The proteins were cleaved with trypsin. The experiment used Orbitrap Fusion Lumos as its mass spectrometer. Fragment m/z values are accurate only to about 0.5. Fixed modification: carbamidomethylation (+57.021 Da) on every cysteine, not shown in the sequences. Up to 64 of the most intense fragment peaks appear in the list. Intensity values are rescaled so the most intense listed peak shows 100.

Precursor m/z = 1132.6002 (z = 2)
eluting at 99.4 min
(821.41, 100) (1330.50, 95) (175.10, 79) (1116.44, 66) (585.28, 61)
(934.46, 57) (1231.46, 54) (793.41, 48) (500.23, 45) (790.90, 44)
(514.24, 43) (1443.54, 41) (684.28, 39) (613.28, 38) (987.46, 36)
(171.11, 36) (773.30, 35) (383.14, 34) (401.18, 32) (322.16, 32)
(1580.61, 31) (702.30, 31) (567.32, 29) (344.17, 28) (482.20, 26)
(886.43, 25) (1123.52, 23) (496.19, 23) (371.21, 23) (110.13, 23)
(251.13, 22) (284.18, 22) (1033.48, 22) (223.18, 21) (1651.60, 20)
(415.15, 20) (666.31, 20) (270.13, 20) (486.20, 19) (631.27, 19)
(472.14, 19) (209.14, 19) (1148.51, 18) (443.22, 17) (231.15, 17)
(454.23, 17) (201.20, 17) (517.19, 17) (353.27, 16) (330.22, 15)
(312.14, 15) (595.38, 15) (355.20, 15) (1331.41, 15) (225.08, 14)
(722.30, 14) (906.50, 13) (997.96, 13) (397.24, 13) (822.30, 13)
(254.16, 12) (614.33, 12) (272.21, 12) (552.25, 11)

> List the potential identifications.
VAVTELAHIVDETLAANNLDR
Reliability: near certain

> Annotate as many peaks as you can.
  110.13 immonium H
  171.11 b(2)
  175.10 y(1)
  270.13 b(3)
  353.27 b(4)-H2O
  371.21 b(4)
  472.14 a(5)
  482.20 b(5)-H2O
  500.23 b(5)
  517.19 y(4)
  585.28 a(6)
  595.38 b(6)-H2O
  613.28 b(6)
  614.33 b(6) isotope
  631.27 y(5)
  666.31 b(7)-H2O
  684.28 b(7)
  702.30 y(6)
  722.30 y(13)++
  773.30 y(7)
  790.90 y(14)++
  793.41 a(8)
  821.41 b(8)
  822.30 b(8) isotope
  886.43 y(8)
  906.50 a(9)
  934.46 b(9)
  987.46 y(9)
  997.96 y(18)++
  1033.48 b(10)
  1116.44 y(10)
  1123.52 precursor-H2O++
  1148.51 b(11)
  1231.46 y(11)
  1330.50 y(12)
  1331.41 y(12) isotope
  1443.54 y(13)
  1580.61 y(14)

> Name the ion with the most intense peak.
m/z 821.41: b(8), the first 8 residues (VAVTELAH), charge 1+.